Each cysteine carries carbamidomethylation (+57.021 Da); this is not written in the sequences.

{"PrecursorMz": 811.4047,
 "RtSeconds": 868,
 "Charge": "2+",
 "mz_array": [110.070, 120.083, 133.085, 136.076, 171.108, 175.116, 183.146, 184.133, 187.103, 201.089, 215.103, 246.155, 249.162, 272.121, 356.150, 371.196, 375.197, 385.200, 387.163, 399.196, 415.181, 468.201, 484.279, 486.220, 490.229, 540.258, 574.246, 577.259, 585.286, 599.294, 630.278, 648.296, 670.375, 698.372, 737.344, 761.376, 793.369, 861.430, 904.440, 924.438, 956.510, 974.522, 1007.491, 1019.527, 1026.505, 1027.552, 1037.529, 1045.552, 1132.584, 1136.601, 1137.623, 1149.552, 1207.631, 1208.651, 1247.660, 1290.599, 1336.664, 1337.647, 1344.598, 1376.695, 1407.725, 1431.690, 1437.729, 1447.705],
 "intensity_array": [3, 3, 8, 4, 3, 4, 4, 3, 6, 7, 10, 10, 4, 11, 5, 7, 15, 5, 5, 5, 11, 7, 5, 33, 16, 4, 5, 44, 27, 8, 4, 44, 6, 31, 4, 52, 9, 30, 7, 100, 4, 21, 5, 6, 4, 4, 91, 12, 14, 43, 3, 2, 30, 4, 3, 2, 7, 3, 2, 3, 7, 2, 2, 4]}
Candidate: DVAEAVLYLASDEAR (99%)
Modifications: none
Molecular formula: C70H112N18O26
Error: -2.9 ppm
Share of listed intensity explained: 83%
Bonds covered: 13 of 14
Identified fragments: 136.076 immonium Y, 175.116 y1, 201.089 internal AE, 215.103 b2, 246.155 y2, 375.197 y3, 415.181 b4, 468.201 b5-18, 486.220 b5, 490.229 y4, 577.259 y5, 585.286 b6, 630.278 y6-18, 648.296 y6, 670.375 a7, 698.372 b7, 761.376 y7, 861.430 b8, 924.438 y8, 956.510 b9-18, 974.522 b9, 1019.527 y9-18, 1027.552 b10-18, 1037.529 y9, 1045.552 b10, 1132.584 b11, 1136.601 y10, 1207.631 y11, 1336.664 y12, 1407.725 y13, 1447.705 b14

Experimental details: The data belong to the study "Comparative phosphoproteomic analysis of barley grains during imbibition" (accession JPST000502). Conditions of this sample: organism: Hordeum vulgare; strain: Golden Promise; material: embryo; extract: phosphopeptide enrichment (HAMMOC, titania). The protease used was trypsin. MS instrument: TripleTOF 5600.